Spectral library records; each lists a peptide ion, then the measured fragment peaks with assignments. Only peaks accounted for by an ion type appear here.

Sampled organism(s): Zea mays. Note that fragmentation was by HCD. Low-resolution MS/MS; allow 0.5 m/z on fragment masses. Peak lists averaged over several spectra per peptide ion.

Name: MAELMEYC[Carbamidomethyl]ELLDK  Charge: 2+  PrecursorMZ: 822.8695
130.12:24 y1-NH3 / 135.98:24 immonium Y / 147.20:17 y1 / 175.10:68 a2 / 203.08:69 b2 / 245.14:10 y2-NH3
262.13:29 y2 / 314.23:21 b3-H2O / 332.17:100 b3 / 375.22:24 y3 / 417.25:13 a4 / 445.28:22 b4
488.36:27 y4 / 489.35:9 y4+i / 558.36:10 b5-H2O / 617.47:15 y5 / 777.45:33 y6 / 778.49:9 y6+i
940.50:65 y7 / 941.49:22 y7+i / 1051.56:15 y8-H2O / 1069.49:71 y8 / 1070.55:30 y8+i / 1200.54:84 y9
1201.54:36 y9+i / 1313.71:32 y10 / 1314.70:15 y10+i / 1442.76:12 y11
Match probability: 99%

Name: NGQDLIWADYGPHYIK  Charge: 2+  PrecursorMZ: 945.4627
172.15:11 b2 / 283.19:17 b3-NH3 / 300.23:24 b3 / 397.28:16 b4-H2O / 398.22:42 b4-NH3 / 415.22:33 b4
423.34:11 y3 / 500.39:12 a5 / 510.40:16 b5-H2O / 511.34:40 b5-NH3 / 512.29:12 b5-NH3+i / 528.33:21 b5
624.42:11 b6-NH3 / 641.42:11 b6 / 657.46:24 y5 / 714.50:28 y6 / 715.47:13 y6+i / 877.59:46 y7
878.56:26 y7+i / 992.58:30 y8 / 993.59:14 y8+i / 1063.62:44 y9 / 1064.59:26 y9+i / 1249.66:100 y10
1250.65:79 y10+i / 1345.83:14 y11-NH3 / 1362.76:36 y11 / 1363.75:31 y11+i / 1590.90:14 y13 / 1591.91:10 y13+i
Match probability: 99%